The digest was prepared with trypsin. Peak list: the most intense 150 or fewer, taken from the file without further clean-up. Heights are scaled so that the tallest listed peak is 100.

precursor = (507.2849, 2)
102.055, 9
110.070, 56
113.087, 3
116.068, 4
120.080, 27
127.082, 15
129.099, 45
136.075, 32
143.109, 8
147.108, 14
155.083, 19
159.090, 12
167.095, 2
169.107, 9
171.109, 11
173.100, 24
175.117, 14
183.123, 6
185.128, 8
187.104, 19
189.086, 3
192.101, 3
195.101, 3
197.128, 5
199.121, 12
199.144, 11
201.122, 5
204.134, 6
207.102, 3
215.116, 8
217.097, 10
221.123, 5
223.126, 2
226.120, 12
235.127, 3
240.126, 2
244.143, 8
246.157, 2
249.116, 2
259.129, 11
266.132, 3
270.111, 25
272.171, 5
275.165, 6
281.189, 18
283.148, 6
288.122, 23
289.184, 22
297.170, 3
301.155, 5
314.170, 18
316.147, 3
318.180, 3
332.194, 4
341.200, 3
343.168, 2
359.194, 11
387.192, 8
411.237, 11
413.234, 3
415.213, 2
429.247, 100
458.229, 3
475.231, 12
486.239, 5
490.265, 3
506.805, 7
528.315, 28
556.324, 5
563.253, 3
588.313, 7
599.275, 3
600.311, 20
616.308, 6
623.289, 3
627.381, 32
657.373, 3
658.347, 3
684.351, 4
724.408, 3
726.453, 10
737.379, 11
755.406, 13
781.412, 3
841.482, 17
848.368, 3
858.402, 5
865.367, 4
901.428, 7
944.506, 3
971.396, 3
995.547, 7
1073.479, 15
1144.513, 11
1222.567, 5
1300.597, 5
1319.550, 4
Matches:
* ATDVVVPGAGK (0.99)
PTMs: none; Molecular formula: C44H76N12O15; Theoretical neutral mass: 1012.5553 Da; Residues the ladder does not order: A1-T2, G8-A9, G10-K11
Assignments:
ion	m/z
y2	204.134
y4	332.194
y5	429.247
y6	528.315
y7	627.381
y8	726.453
y9	841.482
b3	288.122
b4	387.192
y2-NH3	187.104
b2-H2O	155.083
b3-H2O	270.111
a4	359.194
internal PGA	226.120
internal DVV	314.170